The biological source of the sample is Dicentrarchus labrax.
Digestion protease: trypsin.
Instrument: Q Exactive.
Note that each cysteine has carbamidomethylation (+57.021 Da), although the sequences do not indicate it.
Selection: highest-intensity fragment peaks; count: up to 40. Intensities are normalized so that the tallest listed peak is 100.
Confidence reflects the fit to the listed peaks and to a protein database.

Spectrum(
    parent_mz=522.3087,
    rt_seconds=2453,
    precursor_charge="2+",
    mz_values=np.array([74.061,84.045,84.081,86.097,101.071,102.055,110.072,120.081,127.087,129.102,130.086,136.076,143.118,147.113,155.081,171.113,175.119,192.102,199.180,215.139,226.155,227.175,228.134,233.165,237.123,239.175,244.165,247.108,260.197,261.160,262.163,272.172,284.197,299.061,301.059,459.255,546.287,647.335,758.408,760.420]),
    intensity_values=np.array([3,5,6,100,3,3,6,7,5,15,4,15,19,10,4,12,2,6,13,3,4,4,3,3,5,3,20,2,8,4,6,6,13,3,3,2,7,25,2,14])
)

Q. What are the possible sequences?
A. GLIITSSQPK 0.99

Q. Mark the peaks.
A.
* 74.061 = imm(T)
* 84.045 = imm(Q-17)
* 84.081 = imm(K-17)
* 86.097 = imm(L/I)
* 101.071 = imm(Q)
* 129.102 = y1-18
* 130.086 = y1-17
* 143.118 = a2
* 147.113 = y1
* 171.113 = b2
* 199.180 = internal LI-28
* 215.139 = internal IT
* 226.155 = y2-18
* 227.175 = internal LI
* 244.165 = y2
* 284.197 = b3
* 459.255 = y4
* 546.287 = y5
* 647.335 = y6
* 760.420 = y7